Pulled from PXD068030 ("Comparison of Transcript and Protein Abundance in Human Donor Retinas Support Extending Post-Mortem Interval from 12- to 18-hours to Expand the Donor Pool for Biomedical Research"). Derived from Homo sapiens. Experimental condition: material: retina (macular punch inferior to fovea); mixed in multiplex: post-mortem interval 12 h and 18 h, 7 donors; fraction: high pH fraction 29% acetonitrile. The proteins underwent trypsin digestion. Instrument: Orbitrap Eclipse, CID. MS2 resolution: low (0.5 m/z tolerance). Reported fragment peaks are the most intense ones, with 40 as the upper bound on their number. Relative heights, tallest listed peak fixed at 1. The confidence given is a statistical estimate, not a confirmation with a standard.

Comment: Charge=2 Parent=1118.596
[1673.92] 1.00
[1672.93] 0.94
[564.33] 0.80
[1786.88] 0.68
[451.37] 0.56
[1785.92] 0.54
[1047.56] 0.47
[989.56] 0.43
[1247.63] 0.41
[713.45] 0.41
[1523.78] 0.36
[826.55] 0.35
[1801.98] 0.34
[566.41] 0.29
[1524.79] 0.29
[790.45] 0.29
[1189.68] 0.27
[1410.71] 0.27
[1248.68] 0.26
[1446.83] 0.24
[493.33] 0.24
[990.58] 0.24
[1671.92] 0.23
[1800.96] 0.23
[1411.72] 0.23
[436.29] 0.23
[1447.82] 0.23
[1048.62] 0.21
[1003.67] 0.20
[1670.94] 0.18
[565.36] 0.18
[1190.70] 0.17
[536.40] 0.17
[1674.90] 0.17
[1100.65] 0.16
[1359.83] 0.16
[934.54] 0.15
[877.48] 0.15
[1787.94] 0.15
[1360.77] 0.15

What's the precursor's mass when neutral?
2235.177 Da, the result of (m/z minus 1.00728) times 2.

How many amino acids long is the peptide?
15 residues long.

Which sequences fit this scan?
(+304.21)-MGAPESGLAEYLFDK(+304.21) (confidence 99%)

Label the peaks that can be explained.
y12 M+1 at 1673.92; y12 at 1672.93; b3 at 564.33; b14 M+1 at 1786.88; y1 at 451.37; b14 at 1785.92; b8 at 1047.56; y5 at 989.56; b10 at 1247.63; y3 at 713.45; b12 at 1523.78; y4 at 826.55; y2 at 566.41; b12 M+1 at 1524.79; b5 at 790.45; y7 at 1189.68; b11 at 1410.71; b10 M+1 at 1248.68; y10 at 1446.83; b2 at 493.33; y5 M+1 at 990.58; b13 M+1 at 1671.92; y14 at 1800.96; b11 M+1 at 1411.72; b1 at 436.29; y10 M+1 at 1447.82; b8 M+1 at 1048.62; b13 at 1670.94; b3 M+1 at 565.36; y7 M+1 at 1190.70; a3 at 536.40; b9-H2O or y6-H2O at 1100.65; y9 at 1359.83; b7 at 934.54; b6 at 877.48; y9 M+1 at 1360.77

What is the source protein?
Ferritin heavy chain (FTH1, P02794), residues 159 to 173.

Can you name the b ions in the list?
b1, b2, b3, b5, b6, b7, b8, b10, b11, b12, b13 and b14.